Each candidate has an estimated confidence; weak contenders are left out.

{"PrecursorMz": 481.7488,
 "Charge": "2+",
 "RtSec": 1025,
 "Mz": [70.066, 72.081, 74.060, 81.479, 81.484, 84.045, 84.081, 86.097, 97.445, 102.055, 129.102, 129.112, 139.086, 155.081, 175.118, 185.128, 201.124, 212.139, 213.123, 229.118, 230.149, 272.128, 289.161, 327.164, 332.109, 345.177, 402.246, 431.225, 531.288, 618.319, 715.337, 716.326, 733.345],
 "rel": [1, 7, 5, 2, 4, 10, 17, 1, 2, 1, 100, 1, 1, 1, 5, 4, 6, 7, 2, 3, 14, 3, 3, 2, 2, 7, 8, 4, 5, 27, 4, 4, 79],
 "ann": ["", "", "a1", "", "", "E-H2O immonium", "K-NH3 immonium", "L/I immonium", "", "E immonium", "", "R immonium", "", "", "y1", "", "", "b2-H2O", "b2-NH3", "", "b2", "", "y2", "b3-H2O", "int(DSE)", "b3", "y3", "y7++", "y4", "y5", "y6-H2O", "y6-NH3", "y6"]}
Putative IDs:
1. TKDSEINR 99%
Theoretical neutral mass: 961.4829 Da | Mass error: +0.2 ppm | Intensity explained: 61% | Cleavages seen: 7 of 7 | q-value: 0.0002 | From protein: Cytospin-B (Specc1, Q5SXY1) | Position in protein: 178-185 | Measured neutral mass: 961.483 Da

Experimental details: Sample origin: Mus musculus. Recorded for this sample: material: whole brain lysate immunoprecipitate; treatment: anti-Gαo IP, GTPγS; dose: 100 µM nucleotide; extract: gel plug in-gel tryptic digest. Enzyme used for proteolysis: trypsin. MS instrument: Q Exactive Plus | fragmentation: HCD.